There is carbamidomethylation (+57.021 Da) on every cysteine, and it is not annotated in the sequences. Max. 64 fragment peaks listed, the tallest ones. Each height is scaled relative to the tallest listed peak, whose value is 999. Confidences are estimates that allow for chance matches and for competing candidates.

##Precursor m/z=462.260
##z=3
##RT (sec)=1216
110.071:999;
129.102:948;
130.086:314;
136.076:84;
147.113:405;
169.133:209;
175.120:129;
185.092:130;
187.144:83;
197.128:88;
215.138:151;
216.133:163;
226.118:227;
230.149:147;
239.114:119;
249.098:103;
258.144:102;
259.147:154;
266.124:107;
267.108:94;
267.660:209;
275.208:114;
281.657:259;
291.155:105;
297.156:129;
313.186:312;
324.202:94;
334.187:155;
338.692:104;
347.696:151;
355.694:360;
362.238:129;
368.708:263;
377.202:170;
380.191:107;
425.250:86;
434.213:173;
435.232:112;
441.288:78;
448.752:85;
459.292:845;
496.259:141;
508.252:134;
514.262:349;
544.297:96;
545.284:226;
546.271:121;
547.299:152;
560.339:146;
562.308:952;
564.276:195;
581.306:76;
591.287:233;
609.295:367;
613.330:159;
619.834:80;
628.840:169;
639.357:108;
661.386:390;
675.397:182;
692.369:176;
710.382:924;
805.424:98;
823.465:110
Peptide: KPQAHLPVHTEK
Est. probability: 99%
Close rivals: none in contention
Modified residues: none
Explained intensity: 60%
Cleavages seen: 8 of 11
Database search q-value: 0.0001
Neutral mass: 1383.758 Da
Peak labels: 110.071: imm H, 562.308: b5, 129.102: y1-18, 710.382: y6, 147.113: y1, 355.694: y6(2+), 514.262: y4, 130.086: y1-17, 281.657: b5(2+), 226.118: int(PQ), 545.284: b5-17, 169.133: int(PV-28), 564.276: int(PVHTE), 675.397: b6, 692.369: y6-18, 434.213: int(PQAH), 377.202: y3, 628.840: y11(2+), 613.330: y5, 334.187: int(PVH), 547.299: int(PQAHL), 297.156: int(PQA), 239.114: int(HT), 435.232: int(PVHT), 823.465: y7, 258.144: y2-18, 544.297: b5-18, 197.128: int(PV), 425.250: b4, 619.834: b11(2+)

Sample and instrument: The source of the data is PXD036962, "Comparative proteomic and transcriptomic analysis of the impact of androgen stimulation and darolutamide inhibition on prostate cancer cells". Sample organism: Homo sapiens. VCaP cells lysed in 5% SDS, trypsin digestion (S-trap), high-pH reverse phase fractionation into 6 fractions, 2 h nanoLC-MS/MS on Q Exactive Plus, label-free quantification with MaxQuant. The sample: strain: VCaP; material: prostate cancer cell line. Proteins were cut into peptides with trypsin. Fragmentation by HCD; spectra measured on Q Exactive Plus.